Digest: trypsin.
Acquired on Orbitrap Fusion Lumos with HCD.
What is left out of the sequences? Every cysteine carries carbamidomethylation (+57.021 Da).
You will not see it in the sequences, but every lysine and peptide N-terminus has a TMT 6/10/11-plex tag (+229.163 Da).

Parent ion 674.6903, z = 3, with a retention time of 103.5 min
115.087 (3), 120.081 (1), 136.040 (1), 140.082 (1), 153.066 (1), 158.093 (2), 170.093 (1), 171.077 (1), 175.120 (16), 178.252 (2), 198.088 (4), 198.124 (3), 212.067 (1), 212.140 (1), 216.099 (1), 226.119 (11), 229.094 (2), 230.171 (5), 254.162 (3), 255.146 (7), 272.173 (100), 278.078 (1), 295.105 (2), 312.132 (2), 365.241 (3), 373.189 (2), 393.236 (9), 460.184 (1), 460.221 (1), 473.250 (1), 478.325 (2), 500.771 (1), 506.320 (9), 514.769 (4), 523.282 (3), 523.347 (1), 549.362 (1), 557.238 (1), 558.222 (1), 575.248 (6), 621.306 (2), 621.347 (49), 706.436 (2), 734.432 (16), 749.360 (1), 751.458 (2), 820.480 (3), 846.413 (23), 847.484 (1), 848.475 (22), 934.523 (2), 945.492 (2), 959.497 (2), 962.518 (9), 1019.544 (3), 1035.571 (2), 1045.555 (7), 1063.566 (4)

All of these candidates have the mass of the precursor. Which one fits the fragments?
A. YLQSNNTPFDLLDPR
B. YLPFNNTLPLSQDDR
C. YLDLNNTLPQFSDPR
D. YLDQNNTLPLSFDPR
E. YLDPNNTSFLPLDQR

Pick C, YLDLNNTLPQFSDPR. Compare the matched b and y ions: 4 for A, 3 for B, 13 for C, 8 for D and 4 for E.

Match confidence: 99%
Peak identities: y1 175.12, y2 272.17, y5 621.31, y6 749.36, y7 846.41, y8 959.50, b1 393.24, b2 506.32, b3 621.35, b4 734.43, b5 848.48, b6 962.52, b7 1063.57, y1-NH3 158.09, y2-H2O 254.16, y2-NH3 255.15, b6-NH3 945.49, b7-H2O 1045.56, a1 365.24, a2 478.33, a4 706.44, a5 820.48, a6 934.52, a7 1035.57, internal NT-H2O 198.09, internal PQ-CO 198.12, internal NT 216.10, internal PQ 226.12, internal NN 229.09, internal PQF 373.19, internal PQFS 460.22, internal PQFSD 575.25, imm. F 120.08, tag ion 230.17